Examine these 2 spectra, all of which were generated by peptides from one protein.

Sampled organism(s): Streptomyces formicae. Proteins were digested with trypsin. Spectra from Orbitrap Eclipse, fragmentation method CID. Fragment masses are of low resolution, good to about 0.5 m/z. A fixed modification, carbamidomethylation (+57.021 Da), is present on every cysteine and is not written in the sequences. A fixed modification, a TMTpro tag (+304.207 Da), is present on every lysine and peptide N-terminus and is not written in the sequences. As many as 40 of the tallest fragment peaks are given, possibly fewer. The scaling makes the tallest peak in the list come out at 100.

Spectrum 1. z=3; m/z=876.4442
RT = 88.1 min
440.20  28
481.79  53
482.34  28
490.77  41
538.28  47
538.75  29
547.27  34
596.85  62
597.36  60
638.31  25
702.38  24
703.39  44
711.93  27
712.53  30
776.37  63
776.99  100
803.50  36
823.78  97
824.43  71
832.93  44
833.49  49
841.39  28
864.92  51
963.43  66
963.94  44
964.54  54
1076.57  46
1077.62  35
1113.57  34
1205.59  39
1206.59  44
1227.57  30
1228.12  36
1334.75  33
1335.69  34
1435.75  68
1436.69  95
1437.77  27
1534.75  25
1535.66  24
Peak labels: 702.38 y5, 803.50 y6 +T, 482.34 y7 2+ +C, 1076.57 y8 +L, 538.75 y8 2+, 1205.59 y9 +E, 1334.75 y10 +E, 1435.75 y11 +T, 1534.75 y12 +V, 824.43 y13 2+ +L, 440.20 b5 2+, 490.77 b6 2+ +T, 547.27 b7 2+ +L, 596.85 b8 2+ +V, 711.93 b10 2+ +TE, 776.37 b11 2+ +E, 832.93 b12 2+ +L, 963.94 b14 2+ +CT, 1227.57 b18 2+, 638.31 b9-H2O 2+, 1077.62 y8 isotope, 1335.69 y10 isotope, 1535.66 y12 isotope
Best candidate: HNEGHTLVTEELCTWILDR - 0.99

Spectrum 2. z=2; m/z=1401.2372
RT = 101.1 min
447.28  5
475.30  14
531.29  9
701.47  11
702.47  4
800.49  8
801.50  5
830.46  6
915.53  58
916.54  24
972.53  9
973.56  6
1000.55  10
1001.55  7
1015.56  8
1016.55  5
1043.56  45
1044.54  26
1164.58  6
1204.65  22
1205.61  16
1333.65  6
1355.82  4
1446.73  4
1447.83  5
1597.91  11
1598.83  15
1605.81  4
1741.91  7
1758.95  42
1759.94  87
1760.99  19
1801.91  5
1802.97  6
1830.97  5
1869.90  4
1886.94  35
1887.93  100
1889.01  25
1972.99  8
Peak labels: 531.29 y4, 830.46 y7 +LAD, 1000.55 y9 +GI, 1204.65 y11 +GF, 1333.65 y12 +E, 1446.73 y13 +L, 1758.95 y17, 1886.94 y19 +GA, 475.30 b2 +GL, 701.47 b4 +PE, 800.49 b5 +V, 915.53 b6 +D, 972.53 b7 +G, 1043.56 b8 +A, 1355.82 b12, 1597.91 b14 +LE, 1801.91 b16 +GF, 1741.91 y17-NH3, 1869.90 y19-NH3, 447.28 a2, 1015.56 a8, 1830.97 a17, 702.47 b4 isotope, 801.50 b5 isotope, 916.54 b6 isotope, 973.56 b7 isotope, 1044.54 b8 isotope, 1205.61 y11 isotope, 1802.97 b16 isotope
Best candidate: GLPEVDGAPGGTLEGFGILADELNR - 0.99

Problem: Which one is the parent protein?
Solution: DUF676 domain-containing protein (KY5_3666, A0A291QB45).

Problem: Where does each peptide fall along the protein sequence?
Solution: GLPEVDGAPGGTLEGFGILADELNR (313-337), HNEGHTLVTEELCTWILDR (393-411).

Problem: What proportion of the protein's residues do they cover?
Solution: Covered residues: 44/413 (11%).